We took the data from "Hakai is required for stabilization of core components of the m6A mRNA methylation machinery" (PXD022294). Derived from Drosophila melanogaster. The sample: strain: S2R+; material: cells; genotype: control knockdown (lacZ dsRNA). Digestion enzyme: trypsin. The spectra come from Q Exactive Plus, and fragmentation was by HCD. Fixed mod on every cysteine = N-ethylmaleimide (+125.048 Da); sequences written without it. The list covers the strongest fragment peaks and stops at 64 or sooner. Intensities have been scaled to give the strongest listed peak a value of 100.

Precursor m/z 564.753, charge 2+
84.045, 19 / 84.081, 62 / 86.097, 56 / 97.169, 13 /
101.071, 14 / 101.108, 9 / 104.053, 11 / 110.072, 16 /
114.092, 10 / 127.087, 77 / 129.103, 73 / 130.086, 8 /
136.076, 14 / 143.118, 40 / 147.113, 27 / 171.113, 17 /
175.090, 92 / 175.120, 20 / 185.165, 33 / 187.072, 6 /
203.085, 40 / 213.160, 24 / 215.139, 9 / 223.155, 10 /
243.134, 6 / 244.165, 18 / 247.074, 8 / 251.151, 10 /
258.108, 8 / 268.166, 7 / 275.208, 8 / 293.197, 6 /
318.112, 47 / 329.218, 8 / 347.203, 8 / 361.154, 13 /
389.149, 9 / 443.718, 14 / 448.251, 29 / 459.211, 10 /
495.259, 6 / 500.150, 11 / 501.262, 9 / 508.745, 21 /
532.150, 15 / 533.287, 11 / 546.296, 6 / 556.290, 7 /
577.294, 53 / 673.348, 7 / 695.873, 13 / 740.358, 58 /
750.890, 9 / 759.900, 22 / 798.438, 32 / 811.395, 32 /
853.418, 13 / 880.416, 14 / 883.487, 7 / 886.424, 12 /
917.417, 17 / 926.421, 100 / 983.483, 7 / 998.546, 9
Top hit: AMDAYETATR, near certain, 99%
Modifications: none | Molecular formula: C46H73N13O18S | Monoisotopic mass: 1127.4917 Da | Bonds covered: 7 of 9 | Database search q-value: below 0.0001 | Protein: Intermembrane lipid transfer protein Vps13 (Vps13, A1Z713) | Location: 1239-1248 | Protein's organism: Drosophila melanogaster
Fragment ions:
926.421 → y8
175.090 → a2
740.358 → y6
577.294 → y5
318.112 → b3
203.085 → b2
811.395 → y7
448.251 → y4
175.120 → y1
84.045 → Imm-E-H2O
136.076 → Imm-Y
361.154 → a4
104.053 → Imm-M
389.149 → b4
347.203 → y3